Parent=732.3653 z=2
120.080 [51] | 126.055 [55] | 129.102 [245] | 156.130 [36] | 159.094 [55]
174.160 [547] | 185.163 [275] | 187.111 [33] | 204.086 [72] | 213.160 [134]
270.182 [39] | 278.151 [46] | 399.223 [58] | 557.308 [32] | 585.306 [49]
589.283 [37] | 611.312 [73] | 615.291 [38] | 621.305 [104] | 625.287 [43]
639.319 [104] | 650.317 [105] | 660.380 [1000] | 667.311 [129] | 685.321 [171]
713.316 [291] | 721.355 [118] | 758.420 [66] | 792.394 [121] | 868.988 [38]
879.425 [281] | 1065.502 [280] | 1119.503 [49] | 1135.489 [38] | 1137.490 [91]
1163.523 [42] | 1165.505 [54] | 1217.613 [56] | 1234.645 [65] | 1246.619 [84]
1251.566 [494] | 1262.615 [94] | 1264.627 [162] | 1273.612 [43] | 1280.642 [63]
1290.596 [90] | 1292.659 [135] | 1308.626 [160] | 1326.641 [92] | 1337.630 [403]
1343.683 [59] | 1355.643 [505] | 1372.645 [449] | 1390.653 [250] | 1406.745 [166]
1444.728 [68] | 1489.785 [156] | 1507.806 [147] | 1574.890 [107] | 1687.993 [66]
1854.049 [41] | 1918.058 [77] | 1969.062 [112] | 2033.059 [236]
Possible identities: {"LVGEWSAALTDCAK": "99%"}
Chemical formula: C64H102N16O21S; Error: +2.3 ppm; Explained intensity: 26%; Bonds covered: 7 of 13; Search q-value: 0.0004; Cleavage: one end was not made by the enzyme; Stretches of unproven order: L1-V2, L9-K14
Peak labels:
* 129.102 = y1-H2O
* 159.094 = imm(W)
* 185.163 = a2
* 213.160 = b2
* 270.182 = b3
* 399.223 = b4
* 557.308 = a5
* 585.306 = b5
* 650.317 = y6
* 667.311 = y13-NH3²⁺
* 721.355 = y7
* 792.394 = y8
* 879.425 = y9
* 1065.502 = y10
* 1251.566 = y12

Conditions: Proteolytic enzyme: trypsin.